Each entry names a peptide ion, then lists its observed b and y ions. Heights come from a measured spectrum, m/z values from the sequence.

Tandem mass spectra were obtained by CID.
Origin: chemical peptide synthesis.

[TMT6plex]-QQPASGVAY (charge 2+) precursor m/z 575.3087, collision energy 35
mass=182.081, height=154 <y1>; mass=253.118, height=461 <y2>; mass=358.229, height=38 <b1>; mass=409.208, height=38 <y4>; mass=486.287, height=423 <b2>; mass=496.240, height=269 <y5>; mass=654.377, height=192 <b4>; mass=664.330, height=154 <y7>; mass=741.409, height=154 <b5>; mass=798.431, height=115 <b6>;
mass=897.499, height=999 <b7>; mass=968.536, height=154 <b8>

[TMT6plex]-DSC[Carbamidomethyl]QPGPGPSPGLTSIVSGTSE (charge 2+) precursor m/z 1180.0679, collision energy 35
mass=345.197, height=60 <b1>; mass=480.194, height=30 <y5>; mass=579.262, height=60 <y6>; mass=592.260, height=40 <b3>; mass=692.346, height=70 <y7>; mass=720.318, height=240 <b4>; mass=779.378, height=20 <y8>; mass=817.371, height=30 <b5>; mass=874.393, height=100 <b6>; mass=880.426, height=20 <y9>;
mass=971.445, height=30 <b7>; mass=993.510, height=10 <y10>; mass=1028.467, height=110 <b8>; mass=1050.531, height=20 <y11>; mass=1125.520, height=70 <b9>; mass=1147.584, height=999 <y12>; mass=1212.552, height=210 <b10>; mass=1234.616, height=30 <y13>; mass=1331.669, height=70 <y14>; mass=1366.626, height=20 <b12>;
mass=1479.710, height=50 <b13>; mass=1485.743, height=80 <y16>; mass=1542.765, height=30 <y17>; mass=1580.758, height=40 <b14>; mass=1639.817, height=140 <y18>; mass=1767.876, height=20 <y19>; mass=1780.874, height=70 <b16>; mass=1879.942, height=60 <b17>

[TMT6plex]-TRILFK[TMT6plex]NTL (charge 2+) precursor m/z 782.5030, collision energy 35
mass=331.218, height=43 <b1>; mass=426.263, height=300 <y5^2>; mass=482.805, height=257 <y6^2>; mass=487.319, height=157 <b2>; mass=600.403, height=157 <b3>; mass=609.410, height=357 <b6^2>; mass=617.398, height=57 <y8^2>; mass=666.432, height=528 <b7^2>; mass=704.450, height=899 <y4>; mass=713.487, height=100 <b4>;
mass=716.956, height=999 <b8^2>; mass=851.519, height=243 <y5>; mass=860.556, height=143 <b5>; mass=964.603, height=200 <y6>; mass=1077.687, height=300 <y7>; mass=1217.813, height=29 <b6>; mass=1233.788, height=29 <y8>

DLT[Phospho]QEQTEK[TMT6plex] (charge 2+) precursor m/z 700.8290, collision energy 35
mass=229.118, height=20 <b2>; mass=367.716, height=10 <y4^2>; mass=376.276, height=350 <y1>; mass=410.132, height=30 <b3>; mass=432.237, height=20 <y5^2>; mass=496.267, height=50 <y6^2>; mass=505.318, height=180 <y2>; mass=538.191, height=400 <b4>; mass=586.773, height=180 <y7^2>; mass=606.366, height=310 <y3>;
mass=643.316, height=999 <y8^2>; mass=667.233, height=200 <b5>; mass=734.425, height=230 <y4>; mass=795.292, height=70 <b6>; mass=863.467, height=170 <y5>; mass=896.340, height=40 <b7>; mass=991.526, height=130 <y6>; mass=1025.382, height=50 <b8>; mass=1172.540, height=40 <y7>

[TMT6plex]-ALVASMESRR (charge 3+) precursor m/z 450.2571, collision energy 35
mass=175.119, height=500 <y1>; mass=209.630, height=666 <y3^2>; mass=274.151, height=55 <y4^2>; mass=301.207, height=130 <b1>; mass=331.220, height=130 <y2>; mass=339.671, height=185 <y5^2>; mass=383.187, height=259 <y6^2>; mass=414.291, height=684 <b2>; mass=418.252, height=462 <y3>; mass=468.240, height=92 <y8^2>;
mass=513.360, height=999 <b3>; mass=524.782, height=259 <y9^2>; mass=547.295, height=370 <y4>; mass=584.397, height=703 <b4>; mass=587.826, height=999 <b9^2>; mass=671.429, height=592 <b5>; mass=678.335, height=74 <y5>; mass=765.367, height=55 <y6>; mass=802.469, height=92 <b6>; mass=836.404, height=37 <y7>;
mass=931.512, height=296 <b7>; mass=1018.544, height=37 <b8>

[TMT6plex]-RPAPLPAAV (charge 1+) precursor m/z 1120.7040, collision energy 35
mass=357.213, height=300 <y4>; mass=386.271, height=599 <b1>; mass=470.297, height=20 <y5>; mass=483.324, height=60 <b2>; mass=554.361, height=210 <b3>; mass=567.350, height=400 <y6>; mass=638.387, height=30 <y7>; mass=651.414, height=80 <b4>; mass=735.440, height=999 <y8>; mass=764.498, height=539 <b5>;
mass=861.551, height=60 <b6>; mass=932.588, height=500 <b7>; mass=1003.625, height=969 <b8>

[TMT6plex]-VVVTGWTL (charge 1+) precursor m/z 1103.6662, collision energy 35
mass=329.239, height=100 <b1>; mass=428.307, height=330 <b2>; mass=527.375, height=509 <b3>; mass=628.423, height=390 <b4>; mass=685.445, height=589 <b5>; mass=775.435, height=20 <y7>; mass=871.524, height=999 <b6>; mass=972.572, height=829 <b7>

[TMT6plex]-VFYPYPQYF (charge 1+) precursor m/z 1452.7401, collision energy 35
mass=476.307, height=350 <b2>; mass=554.261, height=380 <y4>; mass=639.370, height=999 <b3>; mass=717.324, height=30 <y5>; mass=736.423, height=100 <b4>; mass=814.377, height=320 <y6>; mass=899.486, height=879 <b5>; mass=977.440, height=150 <y7>; mass=1124.598, height=240 <b7>; mass=1287.661, height=150 <b8>

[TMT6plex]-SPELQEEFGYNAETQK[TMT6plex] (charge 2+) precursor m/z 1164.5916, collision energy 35
mass=376.276, height=180 <y1>; mass=504.334, height=150 <y2>; mass=543.298, height=480 <b3>; mass=605.382, height=490 <y3>; mass=656.382, height=340 <b4>; mass=708.354, height=60 <y10^2>; mass=734.425, height=200 <y4>; mass=772.875, height=10 <y11^2>; mass=784.440, height=410 <b5>; mass=805.462, height=360 <y5>;
mass=893.446, height=40 <y13^2>; mass=913.483, height=589 <b6>; mass=919.505, height=569 <y6>; mass=1006.494, height=310 <y15^2>; mass=1042.525, height=839 <b7>; mass=1082.568, height=340 <y7>; mass=1139.589, height=999 <y8>; mass=1189.594, height=410 <b8>; mass=1246.615, height=290 <b9>; mass=1286.658, height=969 <y9>;
mass=1409.679, height=400 <b10>; mass=1415.700, height=549 <y10>; mass=1523.722, height=360 <b11>; mass=1544.743, height=470 <y11>; mass=1594.759, height=290 <b12>; mass=1672.802, height=350 <y12>; mass=1723.801, height=440 <b13>; mass=1785.886, height=270 <y13>; mass=1824.849, height=50 <b14>; mass=1952.907, height=140 <b15>

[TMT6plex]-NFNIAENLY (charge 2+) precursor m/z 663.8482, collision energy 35
mass=295.165, height=143 <y2>; mass=409.208, height=143 <y3>; mass=538.251, height=143 <y4>; mass=605.324, height=143 <b3>; mass=609.288, height=285 <y5>; mass=718.409, height=856 <b4>; mass=789.446, height=856 <b5>; mass=918.488, height=713 <b6>; mass=1032.531, height=999 <b7>

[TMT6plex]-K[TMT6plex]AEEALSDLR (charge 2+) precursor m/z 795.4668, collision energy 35
mass=288.203, height=519 <y2>; mass=490.262, height=10 <y4>; mass=494.297, height=30 <b5^2>; mass=550.839, height=30 <b6^2>; mass=587.428, height=100 <b1>; mass=594.355, height=20 <b7^2>; mass=603.346, height=10 <y5>; mass=651.869, height=250 <b8^2>; mass=658.465, height=50 <b2>; mass=674.383, height=130 <y6>;
mass=708.411, height=80 <b9^2>; mass=787.508, height=80 <b3>; mass=803.426, height=40 <y7>; mass=916.550, height=140 <b4>; mass=932.468, height=20 <y8>; mass=987.588, height=50 <b5>; mass=1003.505, height=100 <y9>; mass=1100.672, height=60 <b6>; mass=1187.704, height=20 <b7>; mass=1302.731, height=999 <b8>;
mass=1415.815, height=60 <b9>

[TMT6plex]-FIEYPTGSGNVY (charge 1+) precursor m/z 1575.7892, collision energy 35
mass=490.323, height=110 <b2>; mass=596.267, height=30 <y6>; mass=619.365, height=579 <b3>; mass=782.429, height=939 <b4>; mass=794.368, height=260 <y8>; mass=879.481, height=60 <b5>; mass=957.431, height=200 <y9>; mass=980.529, height=180 <b6>; mass=1037.551, height=130 <b7>; mass=1086.474, height=20 <y10>;
mass=1124.583, height=260 <b8>; mass=1181.604, height=110 <b9>; mass=1199.558, height=30 <y11>; mass=1295.647, height=729 <b10>; mass=1394.715, height=999 <b11>